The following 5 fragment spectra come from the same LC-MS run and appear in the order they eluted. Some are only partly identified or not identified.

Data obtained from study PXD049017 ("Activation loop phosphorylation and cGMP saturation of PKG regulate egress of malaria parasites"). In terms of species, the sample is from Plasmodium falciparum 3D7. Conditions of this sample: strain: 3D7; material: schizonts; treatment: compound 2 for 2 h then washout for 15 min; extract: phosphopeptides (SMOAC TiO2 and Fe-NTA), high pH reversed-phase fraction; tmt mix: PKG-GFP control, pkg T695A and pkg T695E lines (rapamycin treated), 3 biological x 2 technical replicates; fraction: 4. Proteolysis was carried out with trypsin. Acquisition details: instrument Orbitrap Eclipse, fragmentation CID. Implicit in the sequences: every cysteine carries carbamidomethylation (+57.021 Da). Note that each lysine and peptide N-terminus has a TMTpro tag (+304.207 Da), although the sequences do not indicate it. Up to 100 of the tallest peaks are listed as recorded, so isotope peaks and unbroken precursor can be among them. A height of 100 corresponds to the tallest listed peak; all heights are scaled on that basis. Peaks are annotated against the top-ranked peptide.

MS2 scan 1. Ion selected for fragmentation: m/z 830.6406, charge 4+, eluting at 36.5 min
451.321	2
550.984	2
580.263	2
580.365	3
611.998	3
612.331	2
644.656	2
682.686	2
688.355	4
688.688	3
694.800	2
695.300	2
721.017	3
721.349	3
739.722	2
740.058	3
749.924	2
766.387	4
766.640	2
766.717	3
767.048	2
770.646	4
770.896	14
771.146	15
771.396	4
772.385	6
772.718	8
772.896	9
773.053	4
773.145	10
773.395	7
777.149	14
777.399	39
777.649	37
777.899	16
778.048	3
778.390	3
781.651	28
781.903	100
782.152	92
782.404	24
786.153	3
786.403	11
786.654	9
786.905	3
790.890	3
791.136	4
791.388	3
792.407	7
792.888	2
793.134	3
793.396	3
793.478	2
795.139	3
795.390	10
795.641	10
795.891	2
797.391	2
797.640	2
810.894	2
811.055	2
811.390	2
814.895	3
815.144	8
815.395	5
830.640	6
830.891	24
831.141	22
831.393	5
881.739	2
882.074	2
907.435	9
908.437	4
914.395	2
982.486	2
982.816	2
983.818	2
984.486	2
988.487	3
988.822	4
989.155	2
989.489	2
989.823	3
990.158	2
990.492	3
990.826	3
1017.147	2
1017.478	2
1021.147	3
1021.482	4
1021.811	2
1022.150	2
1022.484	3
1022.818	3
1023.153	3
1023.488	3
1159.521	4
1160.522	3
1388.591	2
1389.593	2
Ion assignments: y1 +K = 451.321 | y2 +E = 580.365 | y10^3 = 644.656 | y12^3 +ND = 721.017 | b5 = 792.407 | b6 +D = 907.435 | b8 +HD = 1159.521 | b8^2 = 580.263 | b10 +ND = 1388.591 | b10^2 = 694.800 | precursor^4 = 830.640 | b10^2 iso1 = 695.300 | y12^3 iso1 = 721.349 | precursor^4 iso1 = 830.891 | precursor^4 iso2 = 831.141 | precursor^4 iso3 = 831.393 | b6 iso1 = 908.437 | b8 iso1 = 1160.522 | b10 iso1 = 1389.593
Candidate: EAATDDHDNDS(ph)DRKTS(ph)NVEK
Probability correct: 60%
Other contenders: EAATDDHDNDS(ph)DRKT(ph)SNVEK - 25%
Same sequence; the site is what is uncertain.
Protein match: THUMP domain-containing protein (PF3D7_1249100, Q8I4U3)
Organism: Plasmodium falciparum

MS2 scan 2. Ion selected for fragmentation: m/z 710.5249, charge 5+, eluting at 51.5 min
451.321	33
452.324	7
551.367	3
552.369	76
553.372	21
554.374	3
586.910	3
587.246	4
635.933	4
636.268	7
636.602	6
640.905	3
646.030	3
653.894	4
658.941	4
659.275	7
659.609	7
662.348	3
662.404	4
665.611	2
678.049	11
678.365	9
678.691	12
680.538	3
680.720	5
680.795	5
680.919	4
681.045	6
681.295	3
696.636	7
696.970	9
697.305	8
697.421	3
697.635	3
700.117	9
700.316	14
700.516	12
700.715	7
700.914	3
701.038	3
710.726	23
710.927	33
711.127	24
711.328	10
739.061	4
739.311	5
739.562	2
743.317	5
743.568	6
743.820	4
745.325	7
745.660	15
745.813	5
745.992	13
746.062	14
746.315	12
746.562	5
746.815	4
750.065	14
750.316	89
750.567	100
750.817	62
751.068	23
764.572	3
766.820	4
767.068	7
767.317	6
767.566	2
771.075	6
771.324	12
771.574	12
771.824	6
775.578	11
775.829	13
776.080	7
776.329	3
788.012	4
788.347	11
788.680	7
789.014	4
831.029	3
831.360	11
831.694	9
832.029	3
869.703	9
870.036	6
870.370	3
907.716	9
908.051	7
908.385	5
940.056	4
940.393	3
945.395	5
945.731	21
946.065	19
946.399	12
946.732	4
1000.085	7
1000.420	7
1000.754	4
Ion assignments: y1 +K = 451.321 | y2 +T = 552.369 | b16^3 = 745.325 | b17^3 +Q = 788.012 | b18^3 +E = 831.029 | b21^3 +DNN = 945.395 | y3-H2O = 697.421 | b12-NH3^2 = 831.360 | y1 iso1 = 452.324 | y2 iso1 = 553.372 | y2 iso2 = 554.374 | b16^3 iso1 = 745.660 | b16^3 iso2 = 745.992
Candidate: STHSHQSDHQNDFS(ph)LQQEDNNYTK
Probability correct: 30%
Other contenders: STHSHQS(ph)DHQNDFSLQQEDNNYTK - 20%; STHS(ph)HQSDHQNDFSLQQEDNNYTK - 20%; S(ph)THSHQSDHQNDFSLQQEDNNYTK - 10%
Same sequence; the site is what is uncertain.
Protein match: acetate--CoA ligase (PF3D7_0627800, C6KTB4)
Organism: Plasmodium falciparum

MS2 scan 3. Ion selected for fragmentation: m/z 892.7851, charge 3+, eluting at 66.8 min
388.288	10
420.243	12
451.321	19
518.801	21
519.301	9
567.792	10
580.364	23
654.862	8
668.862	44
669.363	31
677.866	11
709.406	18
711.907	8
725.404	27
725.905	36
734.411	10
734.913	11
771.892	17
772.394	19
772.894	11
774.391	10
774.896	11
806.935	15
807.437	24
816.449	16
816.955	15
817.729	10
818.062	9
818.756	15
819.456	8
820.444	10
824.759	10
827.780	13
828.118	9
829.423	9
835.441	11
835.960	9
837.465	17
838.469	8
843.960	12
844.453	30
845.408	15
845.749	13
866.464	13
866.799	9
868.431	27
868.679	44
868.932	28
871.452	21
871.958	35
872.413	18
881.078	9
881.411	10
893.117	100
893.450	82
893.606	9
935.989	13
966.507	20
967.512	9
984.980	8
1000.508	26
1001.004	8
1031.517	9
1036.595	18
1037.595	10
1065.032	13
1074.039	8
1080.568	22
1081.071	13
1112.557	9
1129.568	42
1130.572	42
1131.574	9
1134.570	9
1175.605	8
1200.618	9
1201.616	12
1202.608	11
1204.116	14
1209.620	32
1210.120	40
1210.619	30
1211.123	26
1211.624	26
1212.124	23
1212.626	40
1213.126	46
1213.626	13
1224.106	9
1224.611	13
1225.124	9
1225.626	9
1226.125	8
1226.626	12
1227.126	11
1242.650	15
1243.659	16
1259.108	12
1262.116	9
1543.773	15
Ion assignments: y1 +K = 451.321 | y2 +E = 580.364 | y3 +E = 709.406 | y4 +Q = 837.465 | y5 +E = 966.507 | y6 +Y = 1129.568 | y7 +I = 1242.650 | y9^2 +YH = 771.892 | b1 +D = 420.243 | b4 +KS(ph)D = 1134.570 | b4^2 = 567.792 | b7^2 +YHI = 774.391 | y4-H2O = 819.456 | y4-NH3 = 820.444 | b4-H3PO4 = 1036.595 | b4-H3PO4^2 = 518.801 | b6-H3PO4^2 = 668.862 | b7-H3PO4^2 = 725.404 | b8-H3PO4^2 = 806.935 | b9-H3PO4^2 = 871.452 | b4-H3PO4^2 iso1 = 519.301 | b6-H3PO4^2 iso1 = 669.363 | b7-H3PO4^2 iso1 = 725.905 | y9^2 iso1 = 772.394 | y9^2 iso2 = 772.894 | b7^2 iso1 = 774.896 | b8-H3PO4^2 iso1 = 807.437 | y4 iso1 = 838.469 | b9-H3PO4^2 iso1 = 871.958 | y5 iso1 = 967.512 | b4-H3PO4 iso1 = 1037.595 | y6 iso1 = 1130.572 | y6 iso2 = 1131.574 | y7 iso1 = 1243.659
Candidate: DKS(ph)DYHIYEQEEK
Probability correct: 98%
Protein match: Uncharacterized protein (PF3D7_1435600, Q8ILA8)
Organism: Plasmodium falciparum

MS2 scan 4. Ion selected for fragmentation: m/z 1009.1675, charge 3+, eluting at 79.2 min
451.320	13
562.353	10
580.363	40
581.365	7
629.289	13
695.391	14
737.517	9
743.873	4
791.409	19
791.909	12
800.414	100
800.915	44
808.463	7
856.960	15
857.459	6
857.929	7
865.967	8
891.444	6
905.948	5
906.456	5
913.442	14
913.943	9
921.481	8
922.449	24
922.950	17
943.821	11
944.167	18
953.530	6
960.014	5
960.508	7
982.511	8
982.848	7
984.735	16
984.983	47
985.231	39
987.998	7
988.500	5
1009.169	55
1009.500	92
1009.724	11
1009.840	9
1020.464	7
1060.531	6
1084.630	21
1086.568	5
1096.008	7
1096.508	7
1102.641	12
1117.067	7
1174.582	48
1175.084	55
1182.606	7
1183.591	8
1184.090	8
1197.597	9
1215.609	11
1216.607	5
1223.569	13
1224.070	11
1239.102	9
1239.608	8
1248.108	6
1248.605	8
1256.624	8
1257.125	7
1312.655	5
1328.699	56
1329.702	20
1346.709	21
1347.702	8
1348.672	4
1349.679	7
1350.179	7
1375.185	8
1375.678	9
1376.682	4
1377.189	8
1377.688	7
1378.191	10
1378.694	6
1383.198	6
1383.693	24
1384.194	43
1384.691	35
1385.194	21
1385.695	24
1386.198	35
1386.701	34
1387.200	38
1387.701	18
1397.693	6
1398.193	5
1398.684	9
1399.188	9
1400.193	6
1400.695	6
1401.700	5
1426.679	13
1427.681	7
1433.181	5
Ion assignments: y1 +K = 451.320 | y2 +E = 580.363 | y3 +D = 695.391 | y6 +DYI = 1086.568 | y7 +E = 1215.609 | y9^2 +RD = 743.873 | y10^2 +I = 800.414 | y11^2 +D = 857.929 | y12^2 +E = 922.449 | b1 +K = 737.517 | b4 +YS(ph)D = 1182.606 | b6 +ED = 1426.679 | b9^2 +IRD = 905.948 | b14^2 = 1223.569 | y2-H2O = 562.353 | y5-H2O = 953.530 | y7-H2O = 1197.597 | y10-H2O^2 = 791.409 | y12-H2O^2 = 913.442 | y15-H3PO4^2 = 1096.008 | b4-H3PO4 = 1084.630 | b6-H3PO4 = 1328.699 | b9-H3PO4^2 = 856.960 | b10-H3PO4^2 = 921.481 | b12-H3PO4^2 = 1060.531 | b13-H3PO4^2 = 1117.067 | b14-H3PO4^2 = 1174.582 | b15-H3PO4^2 = 1239.102 | a6 = 1398.684 | precursor^3 = 1009.169 | y2 iso1 = 581.365 | y10-H2O^2 iso1 = 791.909 | y10^2 iso1 = 800.915 | b9-H3PO4^2 iso1 = 857.459 | b9^2 iso1 = 906.456 | y12-H2O^2 iso1 = 913.943 | y12^2 iso1 = 922.950 | precursor^3 iso1 = 1009.500 | precursor^3 iso2 = 1009.840 | y15-H3PO4^2 iso1 = 1096.508 | b14-H3PO4^2 iso1 = 1175.084 | y7 iso1 = 1216.607 | b14^2 iso1 = 1224.070 | b15-H3PO4^2 iso1 = 1239.608 | b6-H3PO4 iso1 = 1329.702 | b6 iso1 = 1427.681
Candidate: KYS(ph)DEDIRDEDYIDEK
Probability correct: 99%
Protein match: Uncharacterized protein (PF3D7_1313800, C0H5B3)
Organism: Plasmodium falciparum

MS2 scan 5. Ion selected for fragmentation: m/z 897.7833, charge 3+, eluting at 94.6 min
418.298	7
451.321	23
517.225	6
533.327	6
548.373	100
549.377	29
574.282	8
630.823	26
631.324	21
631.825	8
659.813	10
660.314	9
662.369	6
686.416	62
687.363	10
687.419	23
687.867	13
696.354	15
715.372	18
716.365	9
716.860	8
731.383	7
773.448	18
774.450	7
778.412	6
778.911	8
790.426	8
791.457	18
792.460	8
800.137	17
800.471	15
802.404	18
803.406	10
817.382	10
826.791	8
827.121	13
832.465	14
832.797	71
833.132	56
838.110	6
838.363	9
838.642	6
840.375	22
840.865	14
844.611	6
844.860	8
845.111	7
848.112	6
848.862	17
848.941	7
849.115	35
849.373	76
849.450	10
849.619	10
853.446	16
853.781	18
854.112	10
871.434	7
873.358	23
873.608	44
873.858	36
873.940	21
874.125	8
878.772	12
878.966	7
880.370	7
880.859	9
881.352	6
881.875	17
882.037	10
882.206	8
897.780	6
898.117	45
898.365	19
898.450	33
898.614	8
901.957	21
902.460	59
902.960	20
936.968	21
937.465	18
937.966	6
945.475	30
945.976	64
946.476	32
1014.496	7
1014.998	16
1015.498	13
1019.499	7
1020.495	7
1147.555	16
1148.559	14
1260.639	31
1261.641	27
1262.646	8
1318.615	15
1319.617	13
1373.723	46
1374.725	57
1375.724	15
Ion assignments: y1 +K = 451.321 | y2 +P = 548.373 | y3 +S(ph) = 715.372 | y4 +S = 802.404 | y9 = 1318.615 | y9^2 = 659.813 | b1 +I = 418.298 | b2 +D = 533.327 | b3 +E = 662.369 | b4 +Q = 790.426 | b6 +ND = 1019.499 | b7 +Q = 1147.555 | b8 +I = 1260.639 | b9 +I = 1373.723 | y5-H3PO4 = 791.457 | y5-H2O = 871.434 | precursor^3 = 897.780 | y2 iso1 = 549.377 | y9^2 iso1 = 660.314 | y5-H3PO4 iso1 = 792.460 | y4 iso1 = 803.406 | b6 iso1 = 1020.495 | b7 iso1 = 1148.559 | b8 iso1 = 1261.641 | b8 iso2 = 1262.646 | y9 iso1 = 1319.617 | b9 iso1 = 1374.725 | b9 iso2 = 1375.724
Candidate: IDEQNDQIISDNLSSS(ph)PK
Probability correct: 99%
Protein match: Regulator of chromosome condensation-PP1-interacting protein (PF3D7_0919900, Q8I2V4)
Organism: Plasmodium falciparum